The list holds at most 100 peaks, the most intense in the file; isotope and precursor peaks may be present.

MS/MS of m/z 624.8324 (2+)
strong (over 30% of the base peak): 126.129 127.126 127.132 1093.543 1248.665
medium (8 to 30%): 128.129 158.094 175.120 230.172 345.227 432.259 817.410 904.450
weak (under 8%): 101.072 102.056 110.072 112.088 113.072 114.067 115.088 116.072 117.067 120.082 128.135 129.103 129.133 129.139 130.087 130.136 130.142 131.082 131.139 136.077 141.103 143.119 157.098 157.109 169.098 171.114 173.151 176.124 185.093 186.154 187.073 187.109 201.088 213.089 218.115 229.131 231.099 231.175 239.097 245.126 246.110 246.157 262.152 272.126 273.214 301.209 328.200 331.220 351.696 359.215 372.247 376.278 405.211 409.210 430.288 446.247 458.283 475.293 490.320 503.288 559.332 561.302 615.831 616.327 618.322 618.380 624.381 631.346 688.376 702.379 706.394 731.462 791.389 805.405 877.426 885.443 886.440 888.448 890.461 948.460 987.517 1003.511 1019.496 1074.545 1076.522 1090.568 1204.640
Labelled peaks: 175.120 y1; 262.152 y2; 432.259 y4; 618.322 y6; 877.426 y8; 948.460 y9; 301.209 b1; 372.247 b2; 503.288 b3; 631.346 b4; 702.379 b5; 817.410 b6; 888.448 b7; 987.517 b8; 1074.545 b9; 157.109 y1-H2O; 158.094 y1-NH3; 245.126 y2-NH3; 273.214 a1; 475.293 a3; 615.831 parent-H2O(2+); 1248.665 parent; 101.072 imm. Q; 112.088 imm. R-NH3; 230.172 whole tag; 126.129 reporter ion; 127.126 reporter ion; 127.132 reporter ion; 128.129 reporter ion; 128.135 reporter ion; 129.133 reporter ion; 129.139 reporter ion; 130.136 reporter ion; 130.142 reporter ion; 131.139 reporter ion; 176.124 y1 13C; 231.175 whole tag 13C
Possible identities:
- [+229.1629]-AAMQADAVSR, probability 99%
Calculated monoisotopic mass: 1247.6495 Da
Intensity explained: 67%
Cleavages seen: 9 of 9
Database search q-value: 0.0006
Protein's organism: Cupriavidus necator
Neutral mass: 1247.650 Da
Order not shown by the fragments: none

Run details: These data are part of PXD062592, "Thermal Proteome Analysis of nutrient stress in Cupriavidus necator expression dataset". The sample was taken from Cupriavidus necator H16. Sample conditions: strain: H16; material: cells. Protease: trypsin. Recorded on Q Exactive. Fragments with a clear isotope pattern were recalculated as singly charged ions.